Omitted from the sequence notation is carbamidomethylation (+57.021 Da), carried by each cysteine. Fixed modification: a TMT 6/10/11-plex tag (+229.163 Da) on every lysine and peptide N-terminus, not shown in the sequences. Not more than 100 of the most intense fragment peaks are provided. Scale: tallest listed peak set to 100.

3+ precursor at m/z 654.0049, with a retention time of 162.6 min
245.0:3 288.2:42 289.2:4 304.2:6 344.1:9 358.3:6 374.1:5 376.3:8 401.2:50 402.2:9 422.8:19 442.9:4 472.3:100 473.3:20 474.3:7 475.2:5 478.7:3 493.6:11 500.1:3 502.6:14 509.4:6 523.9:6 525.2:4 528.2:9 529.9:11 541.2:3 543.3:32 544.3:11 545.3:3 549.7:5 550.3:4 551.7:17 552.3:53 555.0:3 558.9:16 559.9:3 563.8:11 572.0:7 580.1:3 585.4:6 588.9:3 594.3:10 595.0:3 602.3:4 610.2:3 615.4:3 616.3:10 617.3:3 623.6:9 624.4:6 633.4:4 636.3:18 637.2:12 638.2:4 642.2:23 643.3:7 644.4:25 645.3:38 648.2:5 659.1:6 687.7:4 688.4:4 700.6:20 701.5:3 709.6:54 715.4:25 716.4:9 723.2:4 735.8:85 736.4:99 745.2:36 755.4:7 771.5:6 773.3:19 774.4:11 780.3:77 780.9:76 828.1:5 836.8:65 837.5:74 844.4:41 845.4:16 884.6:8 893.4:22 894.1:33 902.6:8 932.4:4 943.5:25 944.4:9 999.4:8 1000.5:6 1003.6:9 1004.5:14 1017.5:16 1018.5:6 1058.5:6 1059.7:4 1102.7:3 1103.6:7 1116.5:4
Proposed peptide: EGEAVEVDEETAAILR (prob. 0.99)
Elemental formula: C80[13C]4H139N20[15N]O32
Calculated mass: 1959.0000 Da
Precursor error: -3.6 ppm
From protein: Arsenite methyltransferase (As3mt, Q8VHT6)
Organism: Rattus norvegicus
Neutral mass: 1958.993 Da
Order taken from the database: E1-A4
Peak annotations:
m/z 472.3: y4
m/z 735.8: b12-H2O++
m/z 780.3: b13++
m/z 836.8: b14++
m/z 709.6: b11++
m/z 401.2: y3
m/z 288.2: y2
m/z 844.4: b6
m/z 745.2: b12++
m/z 543.3: y5
m/z 715.4: b5
m/z 644.4: y6
m/z 943.5: b7
m/z 893.4: b15++
m/z 473.3: y4 13C
m/z 773.3: y7 or y14++
m/z 422.8: b6++
m/z 558.9: y10++
m/z 845.4: b6 13C
m/z 1017.5: y9
m/z 544.3: y5 13C
m/z 529.9: b8++
m/z 594.3: b9++
m/z 616.3: b4
m/z 944.4: b7 13C
m/z 716.4: b5 13C
m/z 623.6: y11++
m/z 402.2: y3 13C
m/z 884.6: b15-H2O++
m/z 755.4: y7-H2O
m/z 1058.5: b8
m/z 1018.5: y9 13C
m/z 1059.7: b8 13C
m/z 1116.5: y10
m/z 617.3: b4 13C

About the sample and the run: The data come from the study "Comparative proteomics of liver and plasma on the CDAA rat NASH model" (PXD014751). The sample material stems from Rattus norvegicus. Experimental condition: strain: Han Wistar (RjHan:WI); time: 12 weeks on diet; diet: CDAA and CSAA animals mixed in one TMT plex. The digest was prepared with trypsin. Peptides were fragmented with CID and the spectra were recorded on Orbitrap Fusion Lumos. Expect fragment mass errors of up to 0.5 m/z.